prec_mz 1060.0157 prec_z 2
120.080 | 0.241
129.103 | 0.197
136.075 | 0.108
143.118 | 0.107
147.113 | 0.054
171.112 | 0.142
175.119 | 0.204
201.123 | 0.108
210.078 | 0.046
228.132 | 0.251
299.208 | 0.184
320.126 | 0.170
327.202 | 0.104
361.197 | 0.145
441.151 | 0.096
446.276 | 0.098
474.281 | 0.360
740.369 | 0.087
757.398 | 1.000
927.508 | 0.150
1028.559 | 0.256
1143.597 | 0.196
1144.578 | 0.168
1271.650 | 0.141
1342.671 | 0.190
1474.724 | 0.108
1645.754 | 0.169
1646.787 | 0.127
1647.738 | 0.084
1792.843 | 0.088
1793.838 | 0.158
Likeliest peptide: GIGVFGDMAQDTGIPADIWR
Confidence in the match: 0.99
PTMs: none | Mass error: -1.7 ppm | Explained intensity: 72% | Bonds covered: 10 of 19 | From protein: Methionine--tRNA ligase, cytoplasmic (Mars1, D3Z941) | Residues: 601-620 | Protein's organism: Rattus norvegicus | Measured neutral mass: 2118.017 Da | Stretches of unproven order: G1-I2, F5-M8, A9-D11, G13-I14, P15-D17
Ions assigned:
120.080	F immonium
143.118	a(2)
171.112	b(2)
175.119	y(1)
228.132	b(3)
299.208	a(4)
320.126	FGD internal
327.202	b(4)
361.197	y(2)
474.281	y(3)
740.369	y(6)-NH3
757.398	y(6)
927.508	y(8)
1028.559	y(9)
1342.671	y(12)
1645.754	b(17)
1792.843	y(16)
1793.838	y(16) isotope

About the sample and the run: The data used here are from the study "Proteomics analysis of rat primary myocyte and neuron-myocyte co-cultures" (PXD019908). The sample was prepared from Rattus norvegicus. Peptides were produced with trypsin as the protease. The instrument in this experiment was Q Exactive.